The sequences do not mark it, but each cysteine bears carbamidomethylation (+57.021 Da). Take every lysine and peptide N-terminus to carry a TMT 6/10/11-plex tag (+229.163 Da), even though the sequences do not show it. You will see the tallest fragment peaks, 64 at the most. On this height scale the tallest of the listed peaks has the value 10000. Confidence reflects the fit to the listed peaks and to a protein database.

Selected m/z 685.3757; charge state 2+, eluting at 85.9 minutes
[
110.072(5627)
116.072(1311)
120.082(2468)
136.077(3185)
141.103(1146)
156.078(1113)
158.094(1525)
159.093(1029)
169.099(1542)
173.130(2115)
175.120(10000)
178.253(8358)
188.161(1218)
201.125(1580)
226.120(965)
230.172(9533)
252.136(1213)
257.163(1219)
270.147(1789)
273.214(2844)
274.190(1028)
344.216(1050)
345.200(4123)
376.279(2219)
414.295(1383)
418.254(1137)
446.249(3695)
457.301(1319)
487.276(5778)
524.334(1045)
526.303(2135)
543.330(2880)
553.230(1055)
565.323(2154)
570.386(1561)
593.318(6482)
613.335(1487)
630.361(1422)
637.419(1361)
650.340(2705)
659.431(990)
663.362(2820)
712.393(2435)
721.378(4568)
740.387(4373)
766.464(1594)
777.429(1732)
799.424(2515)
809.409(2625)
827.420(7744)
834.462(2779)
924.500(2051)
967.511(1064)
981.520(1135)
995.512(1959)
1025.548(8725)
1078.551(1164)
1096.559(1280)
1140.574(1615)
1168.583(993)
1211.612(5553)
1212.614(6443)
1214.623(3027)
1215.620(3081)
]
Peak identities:
175.120  y1 +R
274.190  y2 +V
543.330  y5 +PAT
630.361  y6 +S
777.429  y7 +F
924.500  y8 +F
1025.548  y9 +T
345.200  b1 +D
446.249  b2 +T
593.318  b3 +F
740.387  b4 +F
827.420  b5 +S
995.512  b7 +PA
1096.559  b8 +T
158.094  y1-NH3
257.163  y2-NH3
526.303  y5-NH3
613.335  y6-NH3
809.409  b5-H2O
1078.551  b8-H2O
418.254  a2
565.323  a3
712.393  a4
799.424  a5
967.511  a7
141.103  internal-PA-CO
169.099  internal-PA
173.130  internal-TV-CO
201.125  internal-TV
252.136  internal-PAT-H2O
270.147  internal-PAT
120.082  imm F
230.172  intact tag
Rank 1: DTFFSPATVR (prob. 0.99)
Molecular formula: C60[13C]4H97N14[15N]O18 | Theoretical neutral mass: 1368.7241 Da | Precursor mass error: +9.3 ppm | Intensity explained: 55% | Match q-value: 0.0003 | From protein: Uroporphyrinogen decarboxylase (URO-D) domain-containing protein (Dhaf_1897, B8FQP8) | Residues: 227-236 | Species: Desulfitobacterium hafniense | Order not shown by the fragments: P6-A7

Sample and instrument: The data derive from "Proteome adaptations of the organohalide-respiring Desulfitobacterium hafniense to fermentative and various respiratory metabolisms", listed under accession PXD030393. Source species: Desulfitobacterium hafniense DCB-2. Recorded for this sample: strain: DCB-2; material: cells; extract: OFF-Gel peptide fraction; fraction: 05. Digestion was done with trypsin. The instrument in this experiment was Orbitrap Fusion Lumos; ions were fragmented by HCD.